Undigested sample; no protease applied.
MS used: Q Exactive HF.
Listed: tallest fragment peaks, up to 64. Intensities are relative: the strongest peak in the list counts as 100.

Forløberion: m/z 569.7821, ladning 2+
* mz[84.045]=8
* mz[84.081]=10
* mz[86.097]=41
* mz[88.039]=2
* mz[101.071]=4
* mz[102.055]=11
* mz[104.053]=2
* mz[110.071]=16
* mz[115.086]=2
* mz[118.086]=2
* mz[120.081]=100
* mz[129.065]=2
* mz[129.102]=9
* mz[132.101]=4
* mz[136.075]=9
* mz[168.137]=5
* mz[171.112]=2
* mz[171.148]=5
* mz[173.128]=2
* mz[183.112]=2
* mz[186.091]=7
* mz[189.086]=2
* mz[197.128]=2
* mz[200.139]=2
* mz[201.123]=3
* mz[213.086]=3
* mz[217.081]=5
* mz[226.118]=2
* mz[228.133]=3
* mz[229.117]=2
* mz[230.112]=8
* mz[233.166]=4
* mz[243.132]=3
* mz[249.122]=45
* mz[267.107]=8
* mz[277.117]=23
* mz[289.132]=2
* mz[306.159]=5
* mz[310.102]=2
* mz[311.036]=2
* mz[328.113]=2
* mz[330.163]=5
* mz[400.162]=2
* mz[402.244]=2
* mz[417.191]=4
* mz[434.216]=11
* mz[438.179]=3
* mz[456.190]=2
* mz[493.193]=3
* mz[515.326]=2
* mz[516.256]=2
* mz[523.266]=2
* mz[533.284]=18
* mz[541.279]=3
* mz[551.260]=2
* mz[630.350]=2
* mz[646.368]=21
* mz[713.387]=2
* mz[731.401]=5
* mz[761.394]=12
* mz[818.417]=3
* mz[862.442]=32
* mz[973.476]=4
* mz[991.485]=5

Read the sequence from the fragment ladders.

Neutral mass 1137.550 Da (precursor m/z 569.7821, 2+).

y-ion ladder, read starting at the C-terminus, from H2O plus a proton (19.018):
y2 306.159: +287.141 = possibly M + R, or T + W (order not shown)
y3 434.216: +128.057 = Q
y4 533.284: +99.068 = V
y5 646.368: +113.084 = L/I
y6 761.394: +115.026 = D
y7 862.442: +101.048 = T
y8 991.485: +129.043 = E
How far from the last y ion to MH+? 147.07 = F

b-ion ladder, read starting at the N-terminus, from a single proton (1.007):
b2 277.117: +276.110 = possibly E + F (order not shown)
b4 493.193: +216.076 = possibly C + L/I, or D + T, or E + S (order not shown)

Together the steps give FETDLVQ{287.141}, with each open stretch written as its mass. Each L may be isoleucine.

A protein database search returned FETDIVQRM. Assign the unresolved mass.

RM accounts for the 287.141 gap (calc. 287.142).
The whole peptide comes to 1137.549 Da, against 1137.550 measured.

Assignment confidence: very high
What each peak is: imm E-18 (84.045) | imm L/I (86.097) | imm D (88.039) | imm Q (101.071) | imm E (102.055) | imm M (104.053) | imm F (120.081) | int(TD-28) (189.086) | int(VQ-28) (200.139) | int(DI-28) (201.123) | int(TD) (217.081) | int(VQ) (228.133) | int(DI) (229.117) | a2 (249.122) | b2 (277.117) | y2-17 (289.132) | y2 (306.159) | int(TDI) (330.163) | y3-17 (417.191) | y3 (434.216) | b4 (493.193) | y4-17 (516.256) | y4 (533.284) | y5 (646.368) | y6 (761.394) | y7 (862.442) | y8-18 (973.476) | y8 (991.485)